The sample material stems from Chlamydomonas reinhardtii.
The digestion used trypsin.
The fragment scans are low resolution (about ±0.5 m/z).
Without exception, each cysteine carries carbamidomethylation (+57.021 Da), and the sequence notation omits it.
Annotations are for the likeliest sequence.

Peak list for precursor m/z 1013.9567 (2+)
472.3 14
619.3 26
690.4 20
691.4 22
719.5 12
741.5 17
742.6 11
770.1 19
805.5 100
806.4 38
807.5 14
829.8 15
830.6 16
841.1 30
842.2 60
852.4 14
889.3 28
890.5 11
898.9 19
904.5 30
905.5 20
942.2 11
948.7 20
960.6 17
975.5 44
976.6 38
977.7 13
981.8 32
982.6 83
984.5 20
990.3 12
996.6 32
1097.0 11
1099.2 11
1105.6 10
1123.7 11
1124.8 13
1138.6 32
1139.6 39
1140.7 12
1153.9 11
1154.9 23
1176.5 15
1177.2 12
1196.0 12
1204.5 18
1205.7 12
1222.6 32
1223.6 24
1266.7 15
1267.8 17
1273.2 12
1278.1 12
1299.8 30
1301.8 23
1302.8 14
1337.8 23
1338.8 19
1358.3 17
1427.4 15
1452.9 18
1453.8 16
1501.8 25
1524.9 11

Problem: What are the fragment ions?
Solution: y5 472.3 | y6 +M(ox) 619.3 | y8 +SV 805.5 | y9 +V 904.5 | y10 +A 975.5 | y11 +Y 1138.6 | y12 +Q 1266.7 | y13 +A 1337.8 | y14 +D 1452.9 | y19^2 948.7 | b7 690.4 | b9 +AQ 889.3 | b12 +YAV 1222.6 | b11-H2O 1105.6 | b12-H2O 1204.5 | y8 M+1 806.4 | b9 M+1 890.5 | y9 M+1 905.5 | b12-H2O M+1 1205.7 | b12 M+1 1223.6 | y13 M+1 1338.8 | y14 M+1 1453.8

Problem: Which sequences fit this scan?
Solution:
1. MPSTSADAQYAVSVM(ox)GPNGK (near certain, 99%)

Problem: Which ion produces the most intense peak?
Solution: m/z: 805.5 | Ion: y8 | Description: the last 8 residues (SVMGPNGK), charge 1+

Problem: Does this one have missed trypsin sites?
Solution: Zero missed sites.